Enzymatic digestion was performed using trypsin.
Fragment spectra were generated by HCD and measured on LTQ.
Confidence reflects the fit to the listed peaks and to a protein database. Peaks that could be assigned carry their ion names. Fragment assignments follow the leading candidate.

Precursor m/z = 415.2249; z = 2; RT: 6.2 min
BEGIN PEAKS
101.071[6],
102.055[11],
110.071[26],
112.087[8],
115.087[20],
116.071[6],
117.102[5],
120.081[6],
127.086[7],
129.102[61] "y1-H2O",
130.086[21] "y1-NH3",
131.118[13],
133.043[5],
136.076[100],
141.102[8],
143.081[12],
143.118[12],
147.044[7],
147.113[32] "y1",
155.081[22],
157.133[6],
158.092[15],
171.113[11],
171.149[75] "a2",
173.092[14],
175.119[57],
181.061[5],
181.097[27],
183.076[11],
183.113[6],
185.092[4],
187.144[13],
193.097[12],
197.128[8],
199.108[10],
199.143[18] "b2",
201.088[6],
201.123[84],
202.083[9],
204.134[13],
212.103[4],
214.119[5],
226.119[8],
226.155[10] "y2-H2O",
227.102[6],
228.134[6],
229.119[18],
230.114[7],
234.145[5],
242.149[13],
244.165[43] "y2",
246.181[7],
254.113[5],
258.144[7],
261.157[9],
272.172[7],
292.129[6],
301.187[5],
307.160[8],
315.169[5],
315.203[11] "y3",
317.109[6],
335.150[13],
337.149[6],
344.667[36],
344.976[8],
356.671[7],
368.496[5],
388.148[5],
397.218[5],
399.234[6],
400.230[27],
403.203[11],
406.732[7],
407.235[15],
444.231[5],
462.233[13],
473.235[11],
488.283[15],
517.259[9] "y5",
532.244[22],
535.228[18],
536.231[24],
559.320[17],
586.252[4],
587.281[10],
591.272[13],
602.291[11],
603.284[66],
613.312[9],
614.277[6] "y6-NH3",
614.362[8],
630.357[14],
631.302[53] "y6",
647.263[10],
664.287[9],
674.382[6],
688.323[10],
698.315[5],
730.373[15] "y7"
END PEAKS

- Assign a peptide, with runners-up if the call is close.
  VVNSDAPK
P(correct): 98%
Runners-up: none in contention

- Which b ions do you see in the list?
  b2.